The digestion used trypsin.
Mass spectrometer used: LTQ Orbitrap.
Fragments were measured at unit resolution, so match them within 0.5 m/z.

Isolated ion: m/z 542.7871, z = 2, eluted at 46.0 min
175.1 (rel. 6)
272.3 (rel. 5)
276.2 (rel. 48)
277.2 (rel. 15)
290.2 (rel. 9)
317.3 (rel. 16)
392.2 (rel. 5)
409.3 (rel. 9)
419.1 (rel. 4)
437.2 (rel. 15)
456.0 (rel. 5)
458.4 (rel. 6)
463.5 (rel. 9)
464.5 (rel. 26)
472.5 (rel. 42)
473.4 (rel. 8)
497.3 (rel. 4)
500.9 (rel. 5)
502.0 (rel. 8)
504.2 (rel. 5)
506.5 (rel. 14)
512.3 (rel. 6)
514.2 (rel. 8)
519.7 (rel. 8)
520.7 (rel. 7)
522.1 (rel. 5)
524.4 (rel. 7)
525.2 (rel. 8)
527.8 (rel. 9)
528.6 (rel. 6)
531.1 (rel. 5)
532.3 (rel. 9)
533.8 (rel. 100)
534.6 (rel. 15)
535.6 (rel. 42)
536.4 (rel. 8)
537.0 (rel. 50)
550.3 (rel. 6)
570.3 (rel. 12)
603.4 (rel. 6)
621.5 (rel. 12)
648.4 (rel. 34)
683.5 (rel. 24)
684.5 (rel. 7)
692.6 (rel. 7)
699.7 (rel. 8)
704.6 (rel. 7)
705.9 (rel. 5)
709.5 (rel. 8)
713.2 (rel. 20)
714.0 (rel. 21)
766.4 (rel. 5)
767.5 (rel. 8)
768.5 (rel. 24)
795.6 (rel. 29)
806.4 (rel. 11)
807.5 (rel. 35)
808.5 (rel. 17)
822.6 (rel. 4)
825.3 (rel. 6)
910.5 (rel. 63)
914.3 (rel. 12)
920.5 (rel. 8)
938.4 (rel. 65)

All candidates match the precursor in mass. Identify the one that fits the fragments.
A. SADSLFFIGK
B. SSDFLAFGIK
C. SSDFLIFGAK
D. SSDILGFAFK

SSDFLAFGIK (B). Series b and y, matched ions: 6 for A, 15 for B, 10 for C and 7 for D.

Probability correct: 99%
Annotation:
175.1	b2
272.3	b3-H2O
290.2	b3
317.3	y3
409.3	a4
419.1	b4-H2O
437.2	b4
456.0	y8^2
464.5	y4
532.3	b5-H2O
533.8	parent-H2O^2
535.6	y5
550.3	b5
603.4	b6-H2O
621.5	b6
648.4	y6
768.5	b7
795.6	y7
807.5	b8-H2O
808.5	b8-H2O+i
825.3	b8
910.5	y8
920.5	b9-H2O
938.4	b9